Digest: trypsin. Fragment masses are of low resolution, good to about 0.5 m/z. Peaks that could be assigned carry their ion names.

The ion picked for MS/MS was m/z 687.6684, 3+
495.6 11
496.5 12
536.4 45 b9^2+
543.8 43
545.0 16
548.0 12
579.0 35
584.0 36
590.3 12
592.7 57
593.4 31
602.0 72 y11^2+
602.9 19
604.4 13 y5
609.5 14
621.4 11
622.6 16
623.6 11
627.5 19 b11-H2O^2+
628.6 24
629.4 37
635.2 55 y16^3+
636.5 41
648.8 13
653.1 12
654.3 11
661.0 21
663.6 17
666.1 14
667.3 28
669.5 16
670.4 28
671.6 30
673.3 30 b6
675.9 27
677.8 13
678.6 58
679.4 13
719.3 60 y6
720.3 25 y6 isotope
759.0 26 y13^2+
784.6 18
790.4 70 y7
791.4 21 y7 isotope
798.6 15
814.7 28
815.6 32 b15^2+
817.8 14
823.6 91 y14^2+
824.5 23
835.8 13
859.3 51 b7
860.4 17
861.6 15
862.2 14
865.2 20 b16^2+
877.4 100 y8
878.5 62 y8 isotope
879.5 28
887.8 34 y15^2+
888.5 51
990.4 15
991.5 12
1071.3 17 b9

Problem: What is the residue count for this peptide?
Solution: 18 residues.

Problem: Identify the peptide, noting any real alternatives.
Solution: TGQEEKWPDISADTAVWK
Posterior probability: 0.99

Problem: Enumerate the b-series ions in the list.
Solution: b6, b7, b9, b15 and b16.

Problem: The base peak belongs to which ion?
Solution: m/z 877.4, ion y8, the last 8 residues (SADTAVWK), charge 1+.

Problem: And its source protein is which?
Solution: Retinol dehydrogenase 14 (CGI_10005930, K1Q627), residues 271 to 288 (shared; other genes: 1).